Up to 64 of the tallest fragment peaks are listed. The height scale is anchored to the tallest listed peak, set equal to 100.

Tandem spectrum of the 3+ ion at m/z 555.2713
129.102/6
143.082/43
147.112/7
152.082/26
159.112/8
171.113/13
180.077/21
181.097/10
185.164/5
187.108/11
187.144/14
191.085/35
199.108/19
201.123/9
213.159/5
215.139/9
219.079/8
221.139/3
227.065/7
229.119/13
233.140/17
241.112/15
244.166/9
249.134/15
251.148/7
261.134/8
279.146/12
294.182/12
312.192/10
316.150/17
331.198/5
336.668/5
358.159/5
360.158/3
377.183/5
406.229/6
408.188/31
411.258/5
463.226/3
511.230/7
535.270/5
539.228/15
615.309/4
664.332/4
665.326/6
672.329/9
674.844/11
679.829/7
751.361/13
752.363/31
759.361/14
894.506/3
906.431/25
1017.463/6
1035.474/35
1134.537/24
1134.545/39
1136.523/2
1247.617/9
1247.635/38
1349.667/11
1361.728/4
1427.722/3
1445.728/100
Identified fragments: [(147.112, "y1 +K"), (406.229, "y4 +TAS"), (535.270, "y5 +E"), (672.329, "y6 +H"), (336.668, "y6^2"), (759.361, "y7 +S"), (906.431, "y8 +F"), (1035.474, "y9 +E"), (1134.545, "y10 +V"), (1247.635, "y11 +I"), (674.844, "y12^2 +T"), (1445.728, "y13 +P"), (219.079, "b2 +SM"), (129.102, "y1-H2O"), (1017.463, "y9-H2O"), (615.309, "y11-H2O^2"), (1427.722, "y13-H2O"), (191.085, "a2"), (294.182, "PTI-H2O internal"), (312.192, "PTI internal"), (411.258, "PTIV internal")]
Peptide matches:
* SMPTIVEFSHETASK (99%)
Formula: C72H114N18O25S
Error: -0.2 ppm
Cleavages seen: 11 of 14
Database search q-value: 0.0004
Neutral mass: 1662.792 Da
Order not shown by the fragments: S1-M2, T12-S14

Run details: The study's record names Spodoptera frugiperda and Trichoplusia ni. Sample details: strain: High Five; material: cells; extract: tryptic peptides, high pH reversed-phase prefractionated; method: MaxQuant Andromeda peak list, HCD FTMS. Proteolysis was carried out with trypsin. Fragment m/z values are singly charged equivalents where a charge could be assigned, and as recorded otherwise.